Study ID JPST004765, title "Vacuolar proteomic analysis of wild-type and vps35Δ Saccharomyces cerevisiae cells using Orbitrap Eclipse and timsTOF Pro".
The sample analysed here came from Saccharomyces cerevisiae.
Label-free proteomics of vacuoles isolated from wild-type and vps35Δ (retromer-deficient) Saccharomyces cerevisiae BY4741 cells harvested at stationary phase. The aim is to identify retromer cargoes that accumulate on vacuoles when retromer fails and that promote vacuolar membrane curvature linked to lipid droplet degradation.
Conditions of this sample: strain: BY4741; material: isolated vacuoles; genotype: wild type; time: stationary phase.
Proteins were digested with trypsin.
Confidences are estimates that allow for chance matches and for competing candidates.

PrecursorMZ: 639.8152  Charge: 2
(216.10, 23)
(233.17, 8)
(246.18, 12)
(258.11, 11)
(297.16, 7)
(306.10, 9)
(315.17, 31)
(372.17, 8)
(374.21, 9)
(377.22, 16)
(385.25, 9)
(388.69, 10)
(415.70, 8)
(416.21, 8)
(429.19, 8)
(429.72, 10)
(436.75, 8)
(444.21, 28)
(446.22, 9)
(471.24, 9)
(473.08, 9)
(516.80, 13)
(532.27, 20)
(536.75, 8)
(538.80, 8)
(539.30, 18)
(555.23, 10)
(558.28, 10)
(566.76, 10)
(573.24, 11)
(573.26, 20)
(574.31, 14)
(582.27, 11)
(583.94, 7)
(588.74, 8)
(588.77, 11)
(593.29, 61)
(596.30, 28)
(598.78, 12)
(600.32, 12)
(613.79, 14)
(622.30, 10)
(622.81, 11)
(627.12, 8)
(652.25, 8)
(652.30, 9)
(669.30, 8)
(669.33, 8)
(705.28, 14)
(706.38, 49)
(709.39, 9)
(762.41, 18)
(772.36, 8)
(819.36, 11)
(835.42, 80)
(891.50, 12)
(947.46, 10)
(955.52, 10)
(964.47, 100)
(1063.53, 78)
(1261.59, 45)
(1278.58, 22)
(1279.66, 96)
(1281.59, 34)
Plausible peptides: {"SQVEELSEMVK": 0.99}
Modified residues: none; Precursor error: -1.1 ppm; Explained intensity: 47%; Bond coverage: 8 of 10; Neutral mass: 1277.616 Da
Peak assignments:
216.10  b2
246.18  y2
297.16  y5²⁺
315.17  b3
377.22  y3
416.21  a4
444.21  b4
532.27  y9²⁺
573.26  b5
593.29  y5
596.30  y10²⁺
669.30  b6-NH3
706.38  y6
835.42  y7
964.47  y8
1063.53  y9